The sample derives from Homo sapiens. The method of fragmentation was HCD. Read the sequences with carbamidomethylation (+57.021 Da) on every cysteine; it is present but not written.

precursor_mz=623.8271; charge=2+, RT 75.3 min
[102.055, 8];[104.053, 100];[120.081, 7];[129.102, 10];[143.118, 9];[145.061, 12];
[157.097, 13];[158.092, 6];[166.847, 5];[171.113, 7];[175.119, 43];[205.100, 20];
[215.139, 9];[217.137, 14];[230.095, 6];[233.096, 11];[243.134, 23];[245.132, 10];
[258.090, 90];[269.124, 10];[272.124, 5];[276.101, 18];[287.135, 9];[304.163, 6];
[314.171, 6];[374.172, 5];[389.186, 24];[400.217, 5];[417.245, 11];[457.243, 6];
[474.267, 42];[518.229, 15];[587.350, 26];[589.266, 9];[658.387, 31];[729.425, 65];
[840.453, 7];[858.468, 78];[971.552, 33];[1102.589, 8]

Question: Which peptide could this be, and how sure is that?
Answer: [+43.0058]-TMLEAALGLER
Confidence: high, 99%

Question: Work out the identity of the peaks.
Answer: imm. E 102.06, imm. M 104.05, int LG-CO 143.12, b1 145.06, y1-NH3 158.09, int LG 171.11, y1 175.12, int LE-CO 215.14, int ML-CO 217.14, int LE 243.13, int ML 245.13, b2-H2O 258.09, int EAA 272.12, b2 276.10, y2-NH3 287.14, y2 304.16, int LEA 314.17, int MLE 374.17, b3 389.19, y3-NH3 400.22, y3 417.25, y4-NH3 457.24, y4 474.27, b4 518.23, y5 587.35, b5 589.27, y6 658.39, y7 729.43, y8-H2O 840.45, y8 858.47, y9 971.55, y10 1102.59

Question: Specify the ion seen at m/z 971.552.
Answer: m/z 971.552: y9, the last 9 residues (LEAALGLER), charge 1+.

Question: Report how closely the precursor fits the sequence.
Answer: By calculation the m/z is 623.8266, which means an error of +0.7 ppm.

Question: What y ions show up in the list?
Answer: y1, y2, y3, y4, y5, y6, y7, y8, y9 and y10.